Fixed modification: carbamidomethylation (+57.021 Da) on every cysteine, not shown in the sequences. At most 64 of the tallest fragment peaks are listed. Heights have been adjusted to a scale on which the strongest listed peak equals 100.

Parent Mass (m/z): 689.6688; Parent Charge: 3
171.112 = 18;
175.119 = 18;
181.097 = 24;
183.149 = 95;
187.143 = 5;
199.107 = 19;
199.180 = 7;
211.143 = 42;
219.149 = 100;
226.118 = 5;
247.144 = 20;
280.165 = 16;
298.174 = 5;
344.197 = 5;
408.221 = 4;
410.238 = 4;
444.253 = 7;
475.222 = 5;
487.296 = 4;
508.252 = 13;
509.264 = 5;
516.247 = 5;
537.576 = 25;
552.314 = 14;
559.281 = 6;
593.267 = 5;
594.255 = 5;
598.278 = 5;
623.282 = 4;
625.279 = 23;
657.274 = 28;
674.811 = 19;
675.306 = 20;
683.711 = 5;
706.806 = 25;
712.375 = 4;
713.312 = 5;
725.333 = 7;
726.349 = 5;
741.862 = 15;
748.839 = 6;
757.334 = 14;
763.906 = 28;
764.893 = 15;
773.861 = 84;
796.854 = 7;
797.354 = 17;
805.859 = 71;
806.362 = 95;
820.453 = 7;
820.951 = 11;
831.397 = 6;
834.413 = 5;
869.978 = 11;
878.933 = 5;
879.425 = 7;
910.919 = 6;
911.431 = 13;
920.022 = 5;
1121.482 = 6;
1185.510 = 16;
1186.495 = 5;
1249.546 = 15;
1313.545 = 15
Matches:
1. FVPLPTVGAGDDKM[Oxidation]DVM[Oxidation]SR 99%
Modifications: oxidation on M14 and oxidation on M17; Monoisotopic mass: 2065.9813 Da; Share of listed intensity explained: 59%; Backbone bonds with an ion: 9 of 18; Order not fixed by the main ion series: F1-V2, G8-M14, V16-S18
Assigned peaks:
175.119 → y1 +R
508.252 → y4 +VM[Oxidation]S
623.282 → y5 +D
1313.545 → y12
657.274 → y12²⁺
706.806 → y13²⁺ +V
757.334 → y14²⁺ +T
805.859 → y15²⁺ +P
910.919 → y17²⁺ +PL
247.144 → b2 +FV
344.197 → b3 +P
444.253 → y4-CH4SO
559.281 → y5-CH4SO
834.413 → y7-CH4SO
1121.482 → y10-CH4SO
1249.546 → y12-CH4SO
625.279 → y12-CH4SO²⁺
674.811 → y13-CH4SO²⁺
725.333 → y14-CH4SO²⁺
773.861 → y15-CH4SO²⁺
796.854 → y15-H2O²⁺
797.354 → y15-NH3²⁺
878.933 → y17-CH4SO²⁺
219.149 → a2
280.165 → int PTV-H2O
298.174 → int PTV
675.306 → y13-CH4SO²⁺ isotope
806.362 → y15²⁺ isotope

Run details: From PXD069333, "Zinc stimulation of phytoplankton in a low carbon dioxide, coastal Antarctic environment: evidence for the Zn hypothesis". Recorded for this sample: organism: marine phytoplankton community (marine metagenome); material: seawater particulate biomass on GFF filter; setting: coastal Antarctic surface ocean, shipboard incubation; treatment: iron + zinc. The enzyme used for digestion was trypsin. Instrument for these spectra: Orbitrap Fusion.